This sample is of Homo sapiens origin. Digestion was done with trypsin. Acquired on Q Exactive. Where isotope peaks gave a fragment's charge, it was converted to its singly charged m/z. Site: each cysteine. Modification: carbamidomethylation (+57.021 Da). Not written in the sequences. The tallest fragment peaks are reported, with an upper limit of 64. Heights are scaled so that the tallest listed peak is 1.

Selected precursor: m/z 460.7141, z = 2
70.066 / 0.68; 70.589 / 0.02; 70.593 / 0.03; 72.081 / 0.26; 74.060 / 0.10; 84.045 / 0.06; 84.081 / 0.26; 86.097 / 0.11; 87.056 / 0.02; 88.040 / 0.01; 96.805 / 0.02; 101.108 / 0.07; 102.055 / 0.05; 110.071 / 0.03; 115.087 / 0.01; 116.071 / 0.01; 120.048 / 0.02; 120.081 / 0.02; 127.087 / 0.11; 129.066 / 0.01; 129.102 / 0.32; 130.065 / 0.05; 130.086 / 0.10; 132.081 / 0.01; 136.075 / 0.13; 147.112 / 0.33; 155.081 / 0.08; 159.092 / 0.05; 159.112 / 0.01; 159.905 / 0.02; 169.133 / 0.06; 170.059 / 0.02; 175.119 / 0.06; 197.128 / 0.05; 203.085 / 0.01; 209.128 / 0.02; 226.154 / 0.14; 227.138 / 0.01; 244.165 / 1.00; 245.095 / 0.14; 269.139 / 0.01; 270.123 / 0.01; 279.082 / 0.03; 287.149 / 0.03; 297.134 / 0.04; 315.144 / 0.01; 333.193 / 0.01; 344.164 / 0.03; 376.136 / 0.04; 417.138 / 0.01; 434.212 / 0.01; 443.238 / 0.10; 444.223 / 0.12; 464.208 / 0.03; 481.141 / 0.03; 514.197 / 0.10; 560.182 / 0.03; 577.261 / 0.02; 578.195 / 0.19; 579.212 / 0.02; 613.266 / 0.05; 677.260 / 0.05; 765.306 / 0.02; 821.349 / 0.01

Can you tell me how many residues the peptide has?
8 residues long.

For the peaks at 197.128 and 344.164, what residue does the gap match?
The match is methionine (M) with oxidation: gap 147.036, residue mass 147.035.

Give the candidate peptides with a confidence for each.
#1 VPM[Oxidation]MSDPK, strong

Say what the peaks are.
244.17 y2; 70.07 P immonium; 147.11 y1; 129.10 y1-H2O; 72.08 V immonium; 84.08 K-NH3 immonium; 578.20 internal-PM[Oxidation]MSD; 226.15 y2-H2O; 245.10 internal-PM[Oxidation]; 130.09 y1-NH3; 101.11 K immonium; 169.13 a2; 197.13 b2; 613.27 b6-CH4SO; 677.26 b6; 376.14 internal-PM[Oxidation]M; 279.08 internal-M[Oxidation]M; 344.16 b3; 481.14 internal-M[Oxidation]MSD; 577.26 y5; 227.14 y2-NH3; 88.04 D immonium; 821.35 y7